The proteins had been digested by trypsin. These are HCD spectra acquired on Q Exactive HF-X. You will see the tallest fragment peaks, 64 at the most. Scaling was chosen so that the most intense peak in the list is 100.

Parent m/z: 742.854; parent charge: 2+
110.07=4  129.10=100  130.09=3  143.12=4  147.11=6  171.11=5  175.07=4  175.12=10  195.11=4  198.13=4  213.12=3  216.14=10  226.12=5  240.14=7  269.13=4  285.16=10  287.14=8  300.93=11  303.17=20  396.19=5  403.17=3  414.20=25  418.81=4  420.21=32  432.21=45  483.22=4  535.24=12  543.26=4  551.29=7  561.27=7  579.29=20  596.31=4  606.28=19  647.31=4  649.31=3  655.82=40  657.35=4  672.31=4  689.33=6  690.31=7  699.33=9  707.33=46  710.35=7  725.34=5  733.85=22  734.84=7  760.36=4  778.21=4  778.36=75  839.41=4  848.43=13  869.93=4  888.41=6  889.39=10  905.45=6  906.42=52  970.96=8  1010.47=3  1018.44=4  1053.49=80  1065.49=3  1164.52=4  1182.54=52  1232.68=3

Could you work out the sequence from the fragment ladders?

The precursor has m/z 742.854 and charge 2+, which gives a neutral mass of 1483.693 Da.

Reading the y ions from the C-terminus, with water plus a proton (19.018) as the start:
y1 175.12: +156.10 = R
y3 420.21: +245.09 = a gap that could be M + N
y4 535.24: +115.03 = D
y5 606.28: +71.04 = A
y6 707.33: +101.05 = T
y7 778.36: +71.03 = A
y8 906.42: +128.06 = Q
y9 1053.49: +147.07 = F
y10 1182.54: +129.05 = E
Whole peptide (MH+) minus the last y ion: 302.16 = a gap of unknown composition

b ladder, read from the N-terminal end, beginning with a proton (1.007):
b2 175.07: +174.06 = a gap consistent with S + S
b3 303.17: +128.10 = K
b4 432.21: +129.04 = E
b5 579.29: +147.08 = F
b 1065.49: +486.20 = a gap of unknown composition
Between the last b ion and the whole peptide (MH+ - H2O): 401.20 = a gap of unknown composition

Partial sequence: {174.06}KEFQATAD{245.09}R.

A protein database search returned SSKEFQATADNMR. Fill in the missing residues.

174.06: SS, 174.064 by calculation
245.09: NM, 245.083 by calculation
Peptide mass: 1483.673 Da (calculated).

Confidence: 99%
Peak assignments: 1053.49 [y_9], 778.36 [y_7], 1182.54 [y_10], 906.42 [y_8], 707.33 [y_6], 432.21 [b_4], 655.82 [y_11++], 420.21 [y_3], 414.20 [b_4-H2O], 733.85 [parent-H2O++], 579.29 [b_5], 303.17 [b_3], 606.28 [y_5], 535.24 [y_4], 889.39 [y_8-NH3], 175.12 [y_1], 285.16 [b_3-H2O], 216.14 [SK internal], 699.33 [y_12++], 690.31 [b_6-NH3], 551.29 [a_5], 888.41 [y_8-H2O], 1164.52 [y_10-H2O], 647.31 [y_11-NH3++], 198.13 [SK-H2O internal], 175.07 [b_2], 1065.49 [b_10]